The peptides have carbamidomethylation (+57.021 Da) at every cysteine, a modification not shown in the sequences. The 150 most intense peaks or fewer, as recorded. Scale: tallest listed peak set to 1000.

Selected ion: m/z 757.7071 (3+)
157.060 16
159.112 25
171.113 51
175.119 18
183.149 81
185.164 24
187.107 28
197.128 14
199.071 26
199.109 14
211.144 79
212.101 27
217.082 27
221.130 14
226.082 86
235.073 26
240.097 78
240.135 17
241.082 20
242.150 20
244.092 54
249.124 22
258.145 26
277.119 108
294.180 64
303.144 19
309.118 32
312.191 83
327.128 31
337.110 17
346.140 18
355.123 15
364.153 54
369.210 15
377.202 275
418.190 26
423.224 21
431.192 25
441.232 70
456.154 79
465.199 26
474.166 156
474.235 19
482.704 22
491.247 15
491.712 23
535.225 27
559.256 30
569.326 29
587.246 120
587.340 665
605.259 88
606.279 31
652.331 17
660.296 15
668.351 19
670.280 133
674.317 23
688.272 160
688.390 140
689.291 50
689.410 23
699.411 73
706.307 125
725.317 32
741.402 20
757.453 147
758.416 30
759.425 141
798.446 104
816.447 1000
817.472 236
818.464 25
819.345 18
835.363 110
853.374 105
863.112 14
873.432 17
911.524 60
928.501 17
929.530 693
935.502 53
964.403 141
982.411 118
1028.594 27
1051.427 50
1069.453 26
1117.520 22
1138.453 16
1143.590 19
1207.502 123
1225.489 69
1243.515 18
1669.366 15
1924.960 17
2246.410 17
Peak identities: 377.202 (y3 +TEK); 587.340 (y5 +PI); 688.390 (y6 +T); 759.425 (y7 +A); 816.447 (y8 +G); 929.530 (y9 +L); 1028.594 (y10 +V); 605.259 (b5); 706.307 (b6 +T); 853.374 (b7 +F); 982.411 (b8 +E); 1069.453 (b9 +S); 1243.515 (b11 +SS); 258.145 (y2-H2O); 569.326 (y5-H2O); 911.524 (y9-H2O); 240.097 (b2-H2O); 241.082 (b2-NH3); 327.128 (b3-H2O); 474.166 (b4-H2O); 587.246 (b5-H2O); 835.363 (b7-H2O); 964.403 (b8-H2O); 159.112 (int. SV-CO); 171.113 (int. LG); 183.149 (int. PI-CO); 187.107 (int. SV); 199.071 (int. ES-H2O); 199.109 (int. TP); 211.144 (int. PI); 217.082 (int. ES); 221.130 (int. TF-CO); 235.073 (int. SM(ox)); 242.150 (int. LGA); 249.124 (int. TF); 277.119 (int. FE); 294.180 (int. TPI-H2O); 312.191 (int. TPI); 346.140 (int. FES-H2O); 364.153 (int. FES); 441.232 (int. PITE); 465.199 (int. TFES); 491.247 (int. LTFE)
ID: EQSM(ox)LTFESSSVLGATPITEK (confidence 0.99)
Modifications: oxidation on M4; Chemical formula: C97H159N23O37S; Calculated monoisotopic mass: 2270.0988 Da; Share of listed intensity explained: 69%; Bonds covered: 12 of 20; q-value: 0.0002; Organism: Verticillium dahliae; Neutral mass: 2270.099 Da

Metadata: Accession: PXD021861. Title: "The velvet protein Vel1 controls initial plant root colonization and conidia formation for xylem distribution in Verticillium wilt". This sample is of Verticillium dahliae JR2 origin. Sample conditions: strain: JR2; material: mycelium; medium: potato dextrose medium; time: 72 h growth; extract: GFP-Trap affinity pull-down. Proteins were proteolysed with trypsin. What were the spectra measured on? Q Exactive HF. These are deconvoluted peaks, so an ion of higher charge, the precursor included, can appear at its 1+ m/z.